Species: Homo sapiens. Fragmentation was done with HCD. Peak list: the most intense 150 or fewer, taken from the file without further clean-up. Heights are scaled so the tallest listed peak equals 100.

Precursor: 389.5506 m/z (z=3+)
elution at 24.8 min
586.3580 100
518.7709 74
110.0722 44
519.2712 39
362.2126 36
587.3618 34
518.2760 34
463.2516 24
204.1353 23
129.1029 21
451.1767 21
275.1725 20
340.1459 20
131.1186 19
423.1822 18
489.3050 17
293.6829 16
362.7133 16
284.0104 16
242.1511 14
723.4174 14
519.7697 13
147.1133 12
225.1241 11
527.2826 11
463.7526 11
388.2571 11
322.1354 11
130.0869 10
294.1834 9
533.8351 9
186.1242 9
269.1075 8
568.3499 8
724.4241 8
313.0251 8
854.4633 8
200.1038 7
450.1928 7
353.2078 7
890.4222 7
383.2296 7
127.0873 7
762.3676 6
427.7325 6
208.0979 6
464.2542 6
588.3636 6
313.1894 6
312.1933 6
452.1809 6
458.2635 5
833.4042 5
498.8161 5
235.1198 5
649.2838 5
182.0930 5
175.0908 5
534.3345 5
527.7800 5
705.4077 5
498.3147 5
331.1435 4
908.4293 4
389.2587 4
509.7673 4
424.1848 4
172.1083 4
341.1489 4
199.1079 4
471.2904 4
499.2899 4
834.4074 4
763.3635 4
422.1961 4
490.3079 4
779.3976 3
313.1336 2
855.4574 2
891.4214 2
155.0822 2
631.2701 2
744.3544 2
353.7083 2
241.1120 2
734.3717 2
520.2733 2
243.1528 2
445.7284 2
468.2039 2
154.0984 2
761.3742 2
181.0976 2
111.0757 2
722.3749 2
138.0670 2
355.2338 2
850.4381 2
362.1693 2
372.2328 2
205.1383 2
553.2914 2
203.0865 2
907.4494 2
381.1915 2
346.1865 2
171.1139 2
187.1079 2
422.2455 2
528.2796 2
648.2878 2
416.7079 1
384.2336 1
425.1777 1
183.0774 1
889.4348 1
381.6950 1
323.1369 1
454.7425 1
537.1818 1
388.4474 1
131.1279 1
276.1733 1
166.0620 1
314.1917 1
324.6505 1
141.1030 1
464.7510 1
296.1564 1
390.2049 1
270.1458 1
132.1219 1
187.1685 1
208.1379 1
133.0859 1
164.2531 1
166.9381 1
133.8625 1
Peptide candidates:
1. IQAMHPTLAGK (prob. 99%)
Error: +1.9 ppm | Precursor neutral mass: 1165.630 Da
Fragment assignments:
| m/z | ion |
|---|---|
| 586.3580 | y6 |
| 518.7709 | y10-NH3^2+ |
| 110.0722 | H immonium |
| 519.2712 | y10-NH3^2+ isotope |
| 362.2126 | y7^2+ |
| 587.3618 | y6 isotope |
| 518.2760 | y10-H2O^2+ |
| 463.2516 | y9^2+ |
| 204.1353 | y2 |
| 129.1029 | y1-H2O |
| 275.1725 | y3 |
| 340.1459 | AMH internal |
| 489.3050 | y5 |
| 293.6829 | y6^2+ |
| 362.7133 | y7^2+ isotope |
| 242.1511 | b2 |
| 723.4174 | y7 |
| 519.7697 | y10-NH3^2+ 2nd isotope |
| 147.1133 | y1 |
| 225.1241 | b2-NH3 |
| 527.2826 | y10^2+ |
| 463.7526 | y9^2+ isotope |
| 130.0869 | y1-NH3 |
| 294.1834 | PTL-H2O internal |
| 186.1242 | y2-H2O |
| 269.1075 | MH internal |
| 568.3499 | y6-H2O |
| 724.4241 | y7 isotope |
| 854.4633 | y8 |
| 200.1038 | QA internal |
| 353.2078 | y7-H2O^2+ |
| 383.2296 | PTLA internal |
| 762.3676 | b7-NH3 |
| 427.7325 | y8^2+ |
| 464.2542 | y9^2+ 2nd isotope |
| 588.3636 | y6 2nd isotope |
| 313.1894 | b3 |
| 312.1933 | PTL internal |
| 235.1198 | HP internal |
| 175.0908 | AM-CO internal |
| 527.7800 | y10^2+ isotope |
| 705.4077 | y7-H2O |
| 331.1435 | QAM internal |
| 172.1083 | QA-CO internal |
| 341.1489 | AMH internal isotope |
| 199.1079 | PT internal |
| 471.2904 | y5-H2O |
| 490.3079 | y5 isotope |
| 779.3976 | b7 |
| 353.7083 | y7-H2O^2+ isotope |
| 241.1120 | MH-CO internal |
| 520.2733 | y10-NH3^2+ 3rd isotope |
| 243.1528 | b2 isotope |
| 468.2039 | QAMH internal |
| 761.3742 | b7-H2O |
| 181.0976 | PT-H2O internal |
| 111.0757 | H immonium isotope |
| 205.1383 | y2 isotope |
| 203.0865 | AM internal |
| 381.1915 | b7-H2O^2+ |
| 171.1139 | PT-CO internal |
| 187.1079 | y2-NH3 |
| 528.2796 | y10^2+ 2nd isotope |
| 384.2336 | PTLA internal isotope |
| 381.6950 | b7-H2O^2+ isotope |
| 454.7425 | y9-NH3^2+ |
| 276.1733 | y3 isotope |
| 314.1917 | b3 isotope |